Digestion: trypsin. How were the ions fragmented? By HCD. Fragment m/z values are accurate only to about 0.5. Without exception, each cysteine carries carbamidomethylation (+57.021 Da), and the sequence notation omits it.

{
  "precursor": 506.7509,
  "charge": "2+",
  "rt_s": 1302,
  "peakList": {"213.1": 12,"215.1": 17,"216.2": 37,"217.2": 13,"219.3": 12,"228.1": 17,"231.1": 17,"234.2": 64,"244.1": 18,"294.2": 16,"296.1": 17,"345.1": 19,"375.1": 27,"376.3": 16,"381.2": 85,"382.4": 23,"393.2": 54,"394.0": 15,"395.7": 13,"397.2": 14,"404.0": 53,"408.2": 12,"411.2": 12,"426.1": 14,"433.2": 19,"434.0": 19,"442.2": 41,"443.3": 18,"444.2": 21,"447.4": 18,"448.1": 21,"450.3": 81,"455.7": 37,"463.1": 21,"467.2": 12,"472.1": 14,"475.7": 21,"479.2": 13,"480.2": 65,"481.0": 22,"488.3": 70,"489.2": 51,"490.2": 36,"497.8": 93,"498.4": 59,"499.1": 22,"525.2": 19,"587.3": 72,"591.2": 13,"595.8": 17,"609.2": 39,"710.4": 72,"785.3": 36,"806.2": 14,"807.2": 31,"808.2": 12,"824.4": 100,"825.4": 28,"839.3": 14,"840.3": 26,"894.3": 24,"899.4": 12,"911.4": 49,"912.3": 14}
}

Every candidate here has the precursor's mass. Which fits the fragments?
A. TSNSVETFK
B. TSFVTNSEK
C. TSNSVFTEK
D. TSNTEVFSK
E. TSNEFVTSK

Pick D, TSNTEVFSK.

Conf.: 0.99
What each peak is:
824.4  y(7)
497.8  prec-H2O(2+)
381.2  y(3)
710.4  y(6)
480.2  y(4)
234.2  y(2)
404.0  b(4)
911.4  y(8)
609.2  y(5)
825.4  y(7) 13C
894.3  y(8)-NH3
481.0  y(4) 13C
912.3  y(8) 13C